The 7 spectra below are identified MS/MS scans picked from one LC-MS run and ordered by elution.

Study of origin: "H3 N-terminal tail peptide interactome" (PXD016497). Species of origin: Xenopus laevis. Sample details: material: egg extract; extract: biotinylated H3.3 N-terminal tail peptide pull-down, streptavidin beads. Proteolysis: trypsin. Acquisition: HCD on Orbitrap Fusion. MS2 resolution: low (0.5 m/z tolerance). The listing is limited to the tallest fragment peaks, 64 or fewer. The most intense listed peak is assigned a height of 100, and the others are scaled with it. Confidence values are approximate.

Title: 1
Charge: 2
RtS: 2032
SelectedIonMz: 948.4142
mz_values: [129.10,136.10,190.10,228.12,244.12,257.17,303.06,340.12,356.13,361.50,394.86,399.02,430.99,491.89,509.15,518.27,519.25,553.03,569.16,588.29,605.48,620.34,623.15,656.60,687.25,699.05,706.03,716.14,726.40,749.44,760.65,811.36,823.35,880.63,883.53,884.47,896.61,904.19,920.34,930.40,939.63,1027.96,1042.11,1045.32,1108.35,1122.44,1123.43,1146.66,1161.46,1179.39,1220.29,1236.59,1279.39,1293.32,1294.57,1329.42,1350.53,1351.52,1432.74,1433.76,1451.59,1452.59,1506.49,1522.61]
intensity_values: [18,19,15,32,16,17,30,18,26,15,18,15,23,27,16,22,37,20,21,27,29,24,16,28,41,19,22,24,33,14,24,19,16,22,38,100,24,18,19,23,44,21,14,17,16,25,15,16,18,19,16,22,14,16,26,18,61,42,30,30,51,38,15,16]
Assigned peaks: 1122.44 y11; 1179.39 y12; 1236.59 y13; 1350.53 y15; 1451.59 y16; 726.40 y16++; 1522.61 y17; 303.06 b4; 129.10 y1-H2O; 228.12 b3-H2O; 356.13 b5-H2O; 518.27 a7; 1161.46 y12-H2O or a16; 939.63 prec-H2O++; 1123.43 y11 13C; 1351.52 y15 13C; 1452.59 y16 13C
Best match: TSGGAATGGGGGGGLMDEMNAK, probability 0.90
Monoisotopic mass: 1894.8149 Da
Source protein: Vasodilator-stimulated phosphoprotein (LOC108700560, A0A8J1LNH7)
Residues: 242-263

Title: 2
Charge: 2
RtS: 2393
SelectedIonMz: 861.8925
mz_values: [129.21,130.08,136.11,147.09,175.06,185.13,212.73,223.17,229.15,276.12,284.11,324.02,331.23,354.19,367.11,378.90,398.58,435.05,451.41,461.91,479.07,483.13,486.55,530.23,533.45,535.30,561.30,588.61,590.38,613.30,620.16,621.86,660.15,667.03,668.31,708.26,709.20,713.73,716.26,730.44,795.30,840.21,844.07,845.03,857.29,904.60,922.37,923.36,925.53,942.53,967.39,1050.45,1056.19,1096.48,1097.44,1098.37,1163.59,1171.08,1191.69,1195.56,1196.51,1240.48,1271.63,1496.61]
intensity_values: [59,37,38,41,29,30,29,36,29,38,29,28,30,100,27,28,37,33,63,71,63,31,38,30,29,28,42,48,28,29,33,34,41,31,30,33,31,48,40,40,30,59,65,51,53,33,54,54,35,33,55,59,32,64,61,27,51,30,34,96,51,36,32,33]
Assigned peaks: 175.06 y1; 276.12 y2; 708.26 y6; 967.39 y8; 1096.48 y9; 1195.56 y10; 324.02 b4-H2O; 1196.51 y10 13C
Best match: INGGSVVEMQGDEMTR, probability 0.90
Monoisotopic mass: 1721.7713 Da

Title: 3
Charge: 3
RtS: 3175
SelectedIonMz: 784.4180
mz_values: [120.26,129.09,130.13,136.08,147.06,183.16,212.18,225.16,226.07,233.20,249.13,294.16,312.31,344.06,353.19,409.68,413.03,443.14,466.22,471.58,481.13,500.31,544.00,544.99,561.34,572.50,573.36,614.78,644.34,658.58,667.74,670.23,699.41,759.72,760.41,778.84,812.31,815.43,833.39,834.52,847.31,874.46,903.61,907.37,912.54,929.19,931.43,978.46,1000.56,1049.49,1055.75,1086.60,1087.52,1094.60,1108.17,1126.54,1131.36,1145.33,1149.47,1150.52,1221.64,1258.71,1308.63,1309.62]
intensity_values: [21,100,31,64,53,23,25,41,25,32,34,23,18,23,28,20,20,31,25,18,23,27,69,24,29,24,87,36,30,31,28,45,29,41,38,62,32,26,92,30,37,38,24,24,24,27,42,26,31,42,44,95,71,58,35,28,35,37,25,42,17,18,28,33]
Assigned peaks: 147.06 y1; 561.34 y4; 409.68 y6++; 931.43 y7; 1094.60 y8; 1308.63 y10; 759.72 y12++; 225.16 b2; 353.19 b3; 500.31 b4; 670.23 b6; 833.39 b7; 129.09 y1-H2O; 815.43 b7-H2O; 912.54 b8-H2O; 1126.54 b10-H2O; 466.22 y7++ or b8++; 120.26 Imm-F; 136.08 Imm-Y; 834.52 b7 13C
Best match: HSQFIGYPITLYLEKEREK, probability 0.99
Monoisotopic mass: 2350.2321 Da

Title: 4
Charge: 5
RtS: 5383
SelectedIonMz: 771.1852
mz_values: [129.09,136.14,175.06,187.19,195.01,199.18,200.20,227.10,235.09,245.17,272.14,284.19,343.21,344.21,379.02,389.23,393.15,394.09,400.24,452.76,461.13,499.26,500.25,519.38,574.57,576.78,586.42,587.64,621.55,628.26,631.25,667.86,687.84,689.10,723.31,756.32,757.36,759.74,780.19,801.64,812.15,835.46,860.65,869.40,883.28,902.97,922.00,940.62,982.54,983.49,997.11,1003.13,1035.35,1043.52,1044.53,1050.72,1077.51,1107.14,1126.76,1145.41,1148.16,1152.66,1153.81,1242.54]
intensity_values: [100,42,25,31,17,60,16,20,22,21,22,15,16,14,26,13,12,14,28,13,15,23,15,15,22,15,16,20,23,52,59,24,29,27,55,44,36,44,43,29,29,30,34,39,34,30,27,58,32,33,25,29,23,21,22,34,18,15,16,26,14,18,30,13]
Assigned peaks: 175.06 y1; 272.14 y2; 400.24 y3; 499.26 y4; 628.26 y5; 756.32 y6; 869.40 y7; 982.54 y8; 902.97 y24+++; 227.10 b2; 284.19 b3; 631.25 b11++; 687.84 b12++; 723.31 b13++; 780.19 b14++; 1126.76 b20++; 1152.66 y10-H2O; 922.00 b17-H2O++; 199.18 a2; 393.15 a4; 136.14 Imm-Y
Best match: LLGHWEDSAHDLAIACKLDYDEDASTLLKEVQPR, probability 0.99
Monoisotopic mass: 3850.8836 Da
Source protein: MGC78939 protein (st13.S, Q6DEC8)
Residues: 192-225

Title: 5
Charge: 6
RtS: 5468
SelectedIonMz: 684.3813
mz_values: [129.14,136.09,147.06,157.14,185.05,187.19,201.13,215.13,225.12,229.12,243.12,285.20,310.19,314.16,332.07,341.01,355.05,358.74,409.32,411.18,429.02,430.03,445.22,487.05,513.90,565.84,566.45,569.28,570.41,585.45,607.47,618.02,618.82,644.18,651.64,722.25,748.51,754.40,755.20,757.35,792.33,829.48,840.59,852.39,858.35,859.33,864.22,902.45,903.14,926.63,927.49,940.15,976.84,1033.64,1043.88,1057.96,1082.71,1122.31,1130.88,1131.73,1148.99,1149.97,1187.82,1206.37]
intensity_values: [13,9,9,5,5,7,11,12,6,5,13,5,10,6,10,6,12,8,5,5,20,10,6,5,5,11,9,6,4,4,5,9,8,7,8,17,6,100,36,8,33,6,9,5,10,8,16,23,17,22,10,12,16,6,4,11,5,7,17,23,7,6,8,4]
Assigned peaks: 147.06 y1; 310.19 y2; 409.32 y3; 1131.73 y9; 566.45 y9++; 1033.64 y17++; 1130.88 y19++; 754.40 y19+++; 902.45 y23+++; 940.15 y24+++; 429.02 b4; 215.13 b4++; 644.18 b7; 757.35 b8; 858.35 b9; 607.47 b12++; 129.14 y1-H2O; 411.18 b4-H2O; 569.28 b6-H2O; 136.09 Imm-Y
Best match: KEGNASGITLLEALDCIIPPQRPTNKPLRLPLQDVYK, probability 0.99
Monoisotopic mass: 4100.2456 Da

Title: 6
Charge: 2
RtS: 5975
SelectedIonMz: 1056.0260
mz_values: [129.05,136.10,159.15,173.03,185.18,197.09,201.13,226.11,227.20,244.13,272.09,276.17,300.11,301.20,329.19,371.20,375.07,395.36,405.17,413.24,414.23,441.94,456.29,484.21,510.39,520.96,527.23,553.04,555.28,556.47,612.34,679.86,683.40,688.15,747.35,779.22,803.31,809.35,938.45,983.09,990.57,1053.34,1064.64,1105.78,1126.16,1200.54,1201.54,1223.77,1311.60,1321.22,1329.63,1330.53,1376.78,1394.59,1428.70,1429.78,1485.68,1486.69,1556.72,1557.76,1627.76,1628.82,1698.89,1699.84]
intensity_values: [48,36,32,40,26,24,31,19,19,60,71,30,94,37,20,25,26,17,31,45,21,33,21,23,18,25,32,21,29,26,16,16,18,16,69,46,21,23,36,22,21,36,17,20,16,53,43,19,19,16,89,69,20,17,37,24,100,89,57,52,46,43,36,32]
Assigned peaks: 276.17 y2; 405.17 y3; 809.35 y6; 938.45 y7; 1053.34 y8; 1200.54 y9; 1329.63 y10; 1428.70 y11; 1485.68 y12; 1556.72 y13; 1627.76 y14; 1698.89 y15; 300.11 b2; 413.24 b3; 484.21 b4; 555.28 b5; 683.40 b7; 1311.60 y10-H2O; 395.36 b3-H2O; 272.09 a2; 456.29 a4; 136.10 Imm-Y; 1201.54 y9 13C; 1330.53 y10 13C; 1429.78 y11 13C; 1486.69 y12 13C; 1557.76 y13 13C; 1628.82 y14 13C; 1699.84 y15 13C
Best match: WLLAAAGVEFDEQYIETR, probability 0.99
Monoisotopic mass: 2110.0371 Da

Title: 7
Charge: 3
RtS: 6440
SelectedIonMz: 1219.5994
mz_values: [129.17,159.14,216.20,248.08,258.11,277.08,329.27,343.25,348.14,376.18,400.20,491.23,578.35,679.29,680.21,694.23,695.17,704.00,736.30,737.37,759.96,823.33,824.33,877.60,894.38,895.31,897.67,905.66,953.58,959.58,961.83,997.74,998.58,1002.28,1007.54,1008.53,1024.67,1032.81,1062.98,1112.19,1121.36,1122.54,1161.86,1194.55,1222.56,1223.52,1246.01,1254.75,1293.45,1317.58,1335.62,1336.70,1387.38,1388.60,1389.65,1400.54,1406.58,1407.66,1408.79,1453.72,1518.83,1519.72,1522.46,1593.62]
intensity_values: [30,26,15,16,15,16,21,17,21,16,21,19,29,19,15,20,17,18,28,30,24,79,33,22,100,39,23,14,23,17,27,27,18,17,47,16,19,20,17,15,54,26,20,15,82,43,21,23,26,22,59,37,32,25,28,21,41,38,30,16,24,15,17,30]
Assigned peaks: 248.08 y2; 376.18 y3; 491.23 y4; 578.35 y5; 679.29 y6; 736.30 y7; 823.33 y8; 894.38 y9; 1007.54 y10; 1121.36 y11; 1222.56 y12; 1335.62 y13; 1406.58 y14; 704.00 y14++; 1518.83 b13; 759.96 b13++; 897.67 b15++; 961.83 b16++; 997.74 b17++; 1161.86 b20++; 1317.58 y13-H2O; 1389.65 y14-NH3; 159.14 Imm-W; 824.33 y8 13C; 895.31 y9 13C; 1008.53 y10 13C; 1122.54 y11 13C; 1223.52 y12 13C; 1336.70 y13 13C; 1407.66 y14 13C; 1519.72 b13 13C
Best match: LVEFLSYHNNSTLQFEAAWALTNIASGTSDQTK, probability 0.99
Monoisotopic mass: 3655.7795 Da